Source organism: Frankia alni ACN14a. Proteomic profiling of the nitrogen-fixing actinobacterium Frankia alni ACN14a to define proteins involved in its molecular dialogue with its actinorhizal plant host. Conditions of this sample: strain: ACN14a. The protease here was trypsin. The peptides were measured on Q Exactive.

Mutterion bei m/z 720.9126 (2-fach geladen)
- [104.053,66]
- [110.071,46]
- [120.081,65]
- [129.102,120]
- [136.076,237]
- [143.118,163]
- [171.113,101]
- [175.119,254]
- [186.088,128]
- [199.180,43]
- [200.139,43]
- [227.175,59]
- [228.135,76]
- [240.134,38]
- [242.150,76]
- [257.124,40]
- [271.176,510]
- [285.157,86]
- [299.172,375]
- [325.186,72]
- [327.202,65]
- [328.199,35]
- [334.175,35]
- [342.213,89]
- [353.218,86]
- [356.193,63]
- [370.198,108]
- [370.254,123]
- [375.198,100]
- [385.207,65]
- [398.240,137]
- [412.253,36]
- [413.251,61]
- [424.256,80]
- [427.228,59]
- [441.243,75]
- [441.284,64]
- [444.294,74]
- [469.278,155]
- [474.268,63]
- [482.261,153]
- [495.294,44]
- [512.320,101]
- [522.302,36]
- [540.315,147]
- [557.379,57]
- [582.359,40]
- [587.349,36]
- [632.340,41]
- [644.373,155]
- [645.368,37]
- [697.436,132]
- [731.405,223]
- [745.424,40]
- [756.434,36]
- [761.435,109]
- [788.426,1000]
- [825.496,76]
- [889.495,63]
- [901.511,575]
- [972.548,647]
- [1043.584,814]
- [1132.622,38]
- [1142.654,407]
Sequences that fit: {"AGGIVAALGSGLVAER": "very strong"}
Formula: C62H109N19O20
Calculated monoisotopic mass: 1439.8096 Da
Precursor mass error: +0.7 ppm
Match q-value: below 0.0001
Precursor neutral mass: 1439.811 Da
Stretches of unproven order: A1-G3, A14-E15
Ions assigned:
- [104.053,66] <?>
- [110.071,46] <?>
- [120.081,65] <?>
- [129.102,120] <?>
- [136.076,237] <?>
- [143.118,163] <internal GI-CO>
- [171.113,101] <internal GI>
- [175.119,254] <y1>
- [186.088,128] <b3>
- [199.180,43] <?>
- [200.139,43] <?>
- [227.175,59] <?>
- [228.135,76] <internal GGI>
- [240.134,38] <?>
- [242.150,76] <internal VAA>
- [257.124,40] <?>
- [271.176,510] <a4>
- [285.157,86] <?>
- [299.172,375] <b4>
- [325.186,72] <?>
- [327.202,65] <internal GGIV>
- [328.199,35] <?>
- [334.175,35] <?>
- [342.213,89] <?>
- [353.218,86] <?>
- [356.193,63] <?>
- [370.198,108] <?>
- [370.254,123] <?>
- [375.198,100] <y3>
- [385.207,65] <?>
- [398.240,137] <b5>
- [412.253,36] <?>
- [413.251,61] <?>
- [424.256,80] <?>
- [427.228,59] <?>
- [441.243,75] <?>
- [441.284,64] <a6>
- [444.294,74] <?>
- [469.278,155] <b6>
- [474.268,63] <y4>
- [482.261,153] <?>
- [495.294,44] <?>
- [512.320,101] <a7>
- [522.302,36] <?>
- [540.315,147] <b7>
- [557.379,57] <?>
- [582.359,40] <?>
- [587.349,36] <y5>
- [632.340,41] <?>
- [644.373,155] <y6>
- [645.368,37] <?>
- [697.436,132] <?>
- [731.405,223] <y7>
- [745.424,40] <?>
- [756.434,36] <?>
- [761.435,109] <?>
- [788.426,1000] <y8>
- [825.496,76] <?>
- [889.495,63] <?>
- [901.511,575] <y9>
- [972.548,647] <y10>
- [1043.584,814] <y11>
- [1132.622,38] <?>
- [1142.654,407] <y12>